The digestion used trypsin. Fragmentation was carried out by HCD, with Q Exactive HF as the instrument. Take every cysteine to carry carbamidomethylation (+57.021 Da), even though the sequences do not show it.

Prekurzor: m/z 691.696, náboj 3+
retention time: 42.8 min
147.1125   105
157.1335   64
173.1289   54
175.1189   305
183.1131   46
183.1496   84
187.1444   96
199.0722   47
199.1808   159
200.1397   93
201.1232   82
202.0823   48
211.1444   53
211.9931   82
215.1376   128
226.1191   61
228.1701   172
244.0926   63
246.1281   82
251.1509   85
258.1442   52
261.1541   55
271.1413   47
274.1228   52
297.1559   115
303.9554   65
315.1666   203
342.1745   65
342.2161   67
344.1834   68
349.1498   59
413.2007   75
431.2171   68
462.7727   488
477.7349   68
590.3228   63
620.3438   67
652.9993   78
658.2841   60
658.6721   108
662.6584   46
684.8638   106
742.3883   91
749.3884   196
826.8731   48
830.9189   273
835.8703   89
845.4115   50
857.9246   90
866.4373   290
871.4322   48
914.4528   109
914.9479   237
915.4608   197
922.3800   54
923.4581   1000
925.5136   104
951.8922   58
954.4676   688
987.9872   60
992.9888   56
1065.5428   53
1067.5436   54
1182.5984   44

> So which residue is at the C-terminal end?
It is arginine (R).

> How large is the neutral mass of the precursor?
In daltons, 2072.066, from (m/z − 1.00728) × 3.

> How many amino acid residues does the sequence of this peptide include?
Its length is 17 residues.

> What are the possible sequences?
VKNAYEESLDHLETLRR (0.99)

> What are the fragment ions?
173.1289: internal SL-CO, 175.1189: y1, 183.1131: internal SL-H2O, 187.1444: internal TL-CO, 201.1232: internal SL, 211.1444: b2-NH3, 215.1376: internal TL, 228.1701: b2, 251.1509: internal HL, 342.2161: b3, 344.1834: internal LET, 349.1498: internal NAY, 462.7727: y7++, 620.3438: y10++, 658.6721: y16+++, 684.8638: y11++, 749.3884: y12++, 830.9189: y13++, 857.9246: y14-NH3++, 866.4373: y14++, 914.4528: y15-H2O++, 914.9479: y15-NH3++, 923.4581: y15++